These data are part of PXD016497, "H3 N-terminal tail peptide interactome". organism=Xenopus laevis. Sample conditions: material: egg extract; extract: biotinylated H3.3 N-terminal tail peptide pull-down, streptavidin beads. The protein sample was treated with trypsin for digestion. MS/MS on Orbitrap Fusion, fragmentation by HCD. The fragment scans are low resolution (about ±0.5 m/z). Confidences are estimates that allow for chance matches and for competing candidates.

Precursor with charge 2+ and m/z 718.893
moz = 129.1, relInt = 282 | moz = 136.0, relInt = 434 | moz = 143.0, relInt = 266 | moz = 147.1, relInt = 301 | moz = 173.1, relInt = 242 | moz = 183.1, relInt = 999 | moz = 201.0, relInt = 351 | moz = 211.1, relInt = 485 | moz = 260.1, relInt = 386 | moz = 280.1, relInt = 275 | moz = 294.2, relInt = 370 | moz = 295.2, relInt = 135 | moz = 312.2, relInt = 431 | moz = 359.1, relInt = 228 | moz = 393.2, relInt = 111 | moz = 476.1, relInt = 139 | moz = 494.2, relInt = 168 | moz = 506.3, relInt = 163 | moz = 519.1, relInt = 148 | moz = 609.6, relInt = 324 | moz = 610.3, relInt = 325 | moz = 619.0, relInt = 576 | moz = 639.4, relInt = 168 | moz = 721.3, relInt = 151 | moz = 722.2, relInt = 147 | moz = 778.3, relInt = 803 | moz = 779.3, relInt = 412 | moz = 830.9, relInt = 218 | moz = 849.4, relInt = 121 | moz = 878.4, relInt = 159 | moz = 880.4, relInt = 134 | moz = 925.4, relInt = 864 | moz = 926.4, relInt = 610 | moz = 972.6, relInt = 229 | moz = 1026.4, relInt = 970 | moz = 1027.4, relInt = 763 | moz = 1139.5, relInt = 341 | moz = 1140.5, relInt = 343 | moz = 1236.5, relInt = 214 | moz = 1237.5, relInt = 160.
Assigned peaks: {"y1": 147.1, "y2": 260.1, "y3": 359.1, "y4": 506.3, "y6": 721.3, "y7": 778.3, "y8": 925.4, "y9": 1026.4, "y10": 1139.5, "y11": 1236.5, "y11²⁺": 619.0, "b2": 201.0, "y1-H2O": 129.1, "b3-H2O": 280.1, "b4-H2O": 393.2, "b5-H2O": 494.2, "a2": 173.1, "y7 13C": 779.3, "y8 13C": 926.4, "y9 13C": 1027.4, "y11 13C": 1237.5}
Top candidate: EAPLTFGSQFVLK (prob. 99%)
Modified residues: none
Chemical formula: C68H105N15O19
Theoretical neutral mass: 1435.7711 Da
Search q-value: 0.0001